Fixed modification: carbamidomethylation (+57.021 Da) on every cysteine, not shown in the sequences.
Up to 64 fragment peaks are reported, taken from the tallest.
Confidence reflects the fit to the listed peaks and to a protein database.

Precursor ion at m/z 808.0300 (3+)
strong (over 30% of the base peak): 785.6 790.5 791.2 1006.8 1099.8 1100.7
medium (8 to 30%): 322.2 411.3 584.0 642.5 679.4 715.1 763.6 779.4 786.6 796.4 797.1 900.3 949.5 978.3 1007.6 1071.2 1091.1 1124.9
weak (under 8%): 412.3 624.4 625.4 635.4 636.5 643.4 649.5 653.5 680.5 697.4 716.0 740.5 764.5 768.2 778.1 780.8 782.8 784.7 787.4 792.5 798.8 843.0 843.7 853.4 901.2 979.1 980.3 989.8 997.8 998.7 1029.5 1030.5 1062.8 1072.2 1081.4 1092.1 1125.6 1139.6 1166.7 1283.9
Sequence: SHGEGGVNDGNDMVLREEDVHR
Chance of being right: 0.99
Alternative assignments: none close
Mods: none
Elemental formula: C96H152N34O38S
Monoisotopic mass: 2421.0727 Da
Mass error: -1.9 ppm
Measured neutral mass: 2421.068 Da
Labelled peaks:
411.3 y3
412.3 y3 M+1
624.4 b7
642.5 y10²⁺
779.4 y21³⁺
785.6 y13²⁺
843.0 y14²⁺
853.4 b9
900.3 y15²⁺
978.3 y17²⁺
1006.8 y18²⁺ or b19²⁺
1071.2 y19²⁺
1099.8 y20²⁺
1124.9 b21²⁺

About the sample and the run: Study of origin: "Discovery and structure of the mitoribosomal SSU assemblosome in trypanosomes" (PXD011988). Sample: Trypanosoma brucei brucei TREU927. Reduction (TCEP), alkylation (iodoacetamide), Lys-C and trypsin digestion, Sep-Pak tC18 cleanup; LC-MS/MS on LTQ Orbitrap Elite, 120,000 resolution MS1, ion trap fragmentation. Sample conditions: strain: TREU927; material: affinity-purified mitoribosomal small subunit assembly intermediate. The protein sample was treated with trypsin for digestion. Which instrument? LTQ Orbitrap Elite. Fragment m/z values are accurate only to about 0.5.